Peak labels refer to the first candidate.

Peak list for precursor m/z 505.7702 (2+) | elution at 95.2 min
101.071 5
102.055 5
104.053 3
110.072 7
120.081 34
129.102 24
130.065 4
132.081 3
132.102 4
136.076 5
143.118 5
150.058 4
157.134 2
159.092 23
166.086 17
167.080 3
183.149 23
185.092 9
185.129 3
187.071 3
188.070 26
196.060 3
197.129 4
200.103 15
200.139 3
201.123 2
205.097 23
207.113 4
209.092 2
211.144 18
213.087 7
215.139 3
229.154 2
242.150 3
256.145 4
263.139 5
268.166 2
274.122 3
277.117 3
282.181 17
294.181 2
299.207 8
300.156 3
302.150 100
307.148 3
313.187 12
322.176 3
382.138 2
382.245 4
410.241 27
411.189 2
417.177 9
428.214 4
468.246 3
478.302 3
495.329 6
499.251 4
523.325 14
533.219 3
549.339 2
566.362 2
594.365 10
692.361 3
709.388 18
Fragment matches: 205.097 is y1 | 302.150 is y2 | 417.177 is y3 | 211.144 is b2 | 282.181 is b3 | 410.241 is b4 | 523.325 is b5 | 594.365 is b6 | 709.388 is b7 | 692.361 is b7-NH3 | 183.149 is a2 | 382.245 is a4 | 495.329 is a5 | 566.362 is a6 | 157.134 is int LA-CO | 185.092 is int DP-CO | 185.129 is int LA | 187.071 is int AD | 200.103 is int AQ | 213.087 is int DP | 242.150 is int QL | 300.156 is int LAD | 313.187 is int LAQ | 428.214 is int QLAD | 101.071 is immonium Q | 159.092 is immonium W
Leading candidate: PLAQLADPW
Confidence: 99%
PTMs: none
Calculated monoisotopic mass: 1009.5233 Da
Precursor mass error: +2.5 ppm
Matched intensity: 63%
Protein: Ribosomal protein S6 kinase alpha-3 (RPS6KA3, P51812)
Residues: 2-10
Organism: Homo sapiens
Measured neutral mass: 1009.526 Da

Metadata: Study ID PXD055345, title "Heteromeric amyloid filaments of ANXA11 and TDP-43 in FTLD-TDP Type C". In terms of species, the sample is from Homo sapiens. Sample details: material: prefrontal cortex, sarkosyl-insoluble filament extract; clinical group: FTLD-TDP type C; extract: sarkosyl-insoluble, chymotrypsin digest; fraction: 3. The peptides come from proteins digested with chymotrypsin. Note that the data were acquired on Q Exactive Plus with HCD fragmentation.